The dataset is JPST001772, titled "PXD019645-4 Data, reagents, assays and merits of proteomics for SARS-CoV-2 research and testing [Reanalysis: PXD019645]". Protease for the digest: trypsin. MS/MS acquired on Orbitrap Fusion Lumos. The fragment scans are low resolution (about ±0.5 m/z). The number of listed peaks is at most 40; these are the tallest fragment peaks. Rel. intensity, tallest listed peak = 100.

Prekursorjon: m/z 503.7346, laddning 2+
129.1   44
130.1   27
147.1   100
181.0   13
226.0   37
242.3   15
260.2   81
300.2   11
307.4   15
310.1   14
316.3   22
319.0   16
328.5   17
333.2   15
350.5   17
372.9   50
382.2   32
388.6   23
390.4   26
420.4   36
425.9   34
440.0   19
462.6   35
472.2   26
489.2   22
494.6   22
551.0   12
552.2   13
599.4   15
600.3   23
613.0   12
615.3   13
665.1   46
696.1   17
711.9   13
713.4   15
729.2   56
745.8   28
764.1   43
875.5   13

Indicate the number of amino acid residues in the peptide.
Residues: 8.

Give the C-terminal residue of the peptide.
Lysine (K).

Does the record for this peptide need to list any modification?
Yes, list oxidation on M3.

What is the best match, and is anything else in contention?
QNM[+15.9949]QNDIK
Confidence: 99%
Other contenders: -

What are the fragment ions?
ion	m/z
y1-H2O	129.1
y1	147.1
b2-NH3	226.0
y2-H2O	242.3
y2	260.2
y4-NH3	472.2
y4	489.2
parent-H2O++	494.6
y5-NH3	600.3

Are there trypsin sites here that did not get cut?
Missed cleavages: none.